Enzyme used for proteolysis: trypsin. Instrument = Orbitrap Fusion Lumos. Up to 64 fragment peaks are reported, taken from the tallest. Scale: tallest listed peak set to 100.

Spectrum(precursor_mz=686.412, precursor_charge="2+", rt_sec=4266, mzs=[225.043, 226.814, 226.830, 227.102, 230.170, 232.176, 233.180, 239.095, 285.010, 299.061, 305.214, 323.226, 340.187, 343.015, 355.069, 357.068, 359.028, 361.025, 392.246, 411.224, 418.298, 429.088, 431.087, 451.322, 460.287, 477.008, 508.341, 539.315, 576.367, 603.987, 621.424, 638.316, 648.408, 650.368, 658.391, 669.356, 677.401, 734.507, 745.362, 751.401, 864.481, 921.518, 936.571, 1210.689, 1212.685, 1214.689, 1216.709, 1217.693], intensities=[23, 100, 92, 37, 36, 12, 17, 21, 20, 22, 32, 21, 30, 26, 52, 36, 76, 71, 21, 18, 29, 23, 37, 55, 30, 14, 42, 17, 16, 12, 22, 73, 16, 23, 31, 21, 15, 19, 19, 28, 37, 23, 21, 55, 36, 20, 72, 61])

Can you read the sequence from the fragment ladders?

Precursor m/z = 686.412, charge = 2+, neutral mass = 1370.809 Da.

We read the y series from the C-terminus, starting from water plus a proton (19.018):
y1 451.322: +432.304 = K(+304.21)
y2 508.341: +57.019 = G
y3 621.424: +113.083 = L/I
y4 734.507: +113.083 = L/I
y6 936.571: +202.064 = a gap that fits A + M, or C + V, or D + S (order open)
MH+ - last y ion: 435.25 = M with the terminal +304.21

The b-ion series, read from the N-terminus, with a start of 1.007 (one proton):
b 638.316: +637.309 = a gap that fits M(+15.99) + W, after taking off the terminal +304.21 (order open)
b 751.401: +113.085 = L/I
b 864.481: +113.080 = L/I
b 921.518: +57.037 = G
MH+ minus water minus the last b ion: 432.29 = K(+304.21)

These singly charged ions give only part of the sequence: (+304.21)-M[202.064 Da]LLGK(+304.21). Any L could be I.

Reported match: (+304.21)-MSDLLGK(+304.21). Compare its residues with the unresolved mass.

- SD: calculated 202.059, observed 202.064
Calculated mass 1370.809 Da; observed 1370.809 Da.

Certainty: fairly high
Competing matches: (+304.21)-DM(+15.99)ALLGK(+304.21) - very low
Ions assigned, assuming the first: {"whole tag": 305.214, "y1": 451.322, "y2": 508.341, "y3": 621.424, "b3": 638.316, "precursor-H2O(2+)": 677.401, "y4": 734.507, "b4": 751.401, "b5": 864.481, "b6": 921.518, "y6": 936.571}